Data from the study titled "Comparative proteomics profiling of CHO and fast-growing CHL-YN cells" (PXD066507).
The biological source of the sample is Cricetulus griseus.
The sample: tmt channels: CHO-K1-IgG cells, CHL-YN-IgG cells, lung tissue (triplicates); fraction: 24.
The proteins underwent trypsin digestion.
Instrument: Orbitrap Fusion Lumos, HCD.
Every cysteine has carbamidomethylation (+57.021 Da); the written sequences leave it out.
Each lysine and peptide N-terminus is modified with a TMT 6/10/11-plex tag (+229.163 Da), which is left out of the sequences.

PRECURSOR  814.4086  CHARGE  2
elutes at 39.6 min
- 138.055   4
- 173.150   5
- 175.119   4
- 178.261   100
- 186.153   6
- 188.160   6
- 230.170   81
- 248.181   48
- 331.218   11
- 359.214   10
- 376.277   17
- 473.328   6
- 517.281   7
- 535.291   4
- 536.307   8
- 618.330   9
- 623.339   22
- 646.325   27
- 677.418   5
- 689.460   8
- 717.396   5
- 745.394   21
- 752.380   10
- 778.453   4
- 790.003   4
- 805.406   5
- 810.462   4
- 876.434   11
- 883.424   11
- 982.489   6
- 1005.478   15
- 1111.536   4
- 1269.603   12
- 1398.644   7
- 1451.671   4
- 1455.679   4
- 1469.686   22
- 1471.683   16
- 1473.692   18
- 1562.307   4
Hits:
* EGTEVMESCK [99%]
Mods: only the fixed ones; Chemical formula: C61[13C]8H116N14[15N]2O24S2; Calculated monoisotopic mass: 1626.7999 Da; Precursor mass error: +1.7 ppm
Annotated peaks: {"whole tag": 230.17, "b(4)": 646.33, "y(3)": 623.34, "b(5)": 745.39, "y(1)": 376.28, "b(7)": 1005.48, "y(9)": 1269.60, "a(1)": 331.22, "b(6)": 876.43, "y(5)": 883.42, "b(1)": 359.21, "y(4)": 752.38, "a(4)": 618.33, "y(2)": 536.31, "b(3)": 517.28, "y(6)": 982.49, "a(5)": 717.40, "prec-H2O++": 805.41, "y(7)": 1111.54}